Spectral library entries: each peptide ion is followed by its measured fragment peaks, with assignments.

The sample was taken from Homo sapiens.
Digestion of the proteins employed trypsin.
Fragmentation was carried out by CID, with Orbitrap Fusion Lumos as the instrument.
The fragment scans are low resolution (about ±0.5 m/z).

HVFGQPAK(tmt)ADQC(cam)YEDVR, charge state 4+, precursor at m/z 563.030
274.18 5 y2
376.25 7
389.24 2 y3
421.29 8 y6++
433.41 3
447.37 3
461.53 3
470.33 4
475.95 2
485.28 3
487.23 3
488.37 3
491.27 2
497.14 2
503.27 2
505.37 4
516.36 4
517.38 4
518.21 8 y4
519.20 3 y4 M+1
523.72 12 b12+++
526.15 3
527.08 3
528.46 2
530.89 100
531.98 5
533.03 3
534.13 5
535.69 2
536.44 9
537.36 2
538.30 3
539.11 20
540.20 5
541.18 4
541.95 15
542.85 7
545.13 15
546.05 3
547.08 9
547.92 11 b8++
548.98 3
550.01 4
551.12 13 b5-H2O
552.06 4 b5-H2O M+1
553.35 5
554.22 21
554.99 10
557.13 8
569.28 7 b5
578.05 3
583.45 3
621.10 3
637.33 3
641.02 4
656.43 4
659.50 3
662.55 3
681.34 7 y5
704.56 10
705.36 5
756.92 5
784.98 3
841.06 11 y12++
Posterior probability: 0.99

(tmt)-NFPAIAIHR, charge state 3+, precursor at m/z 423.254
156.86 4
158.03 1
175.05 12 y1
185.05 2
213.10 5 y3++
234.10 1
248.67 17 y4++
251.09 5
294.66 34 b3++
303.62 6
305.21 29 y5++
312.13 26 y2
313.17 2
317.88 2
330.25 14 b4++
341.12 2
342.16 4
344.12 2 b1
347.07 1
351.94 1
364.89 2
372.75 5
376.23 5
377.37 2
381.55 2
386.76 28 b5++
389.21 9 y7++
390.18 1
392.70 3
401.05 2
401.86 2
405.20 5
406.74 7
408.05 3
408.83 3
411.39 3
413.28 8 b6-H2O++
414.32 8
417.29 10 precursor-H2O+++
433.25 7
446.69 2
462.87 2 y8++
478.80 2 b7++
491.24 39 b2
492.24 4 b2 M+1
496.33 98 y4
497.30 12 y4 M+1
504.32 6
505.38 2
547.35 8 b8++
556.36 2
609.31 32 y5
610.35 4 y5 M+1
634.40 2
658.40 2
659.33 100 b4
660.33 15 b4 M+1
680.38 7 y6
681.37 2 y6 M+1
772.45 15 b5
773.40 3 b5 M+1
843.44 8 b6
844.47 2 b6 M+1
956.59 2 b7
Posterior probability: 0.99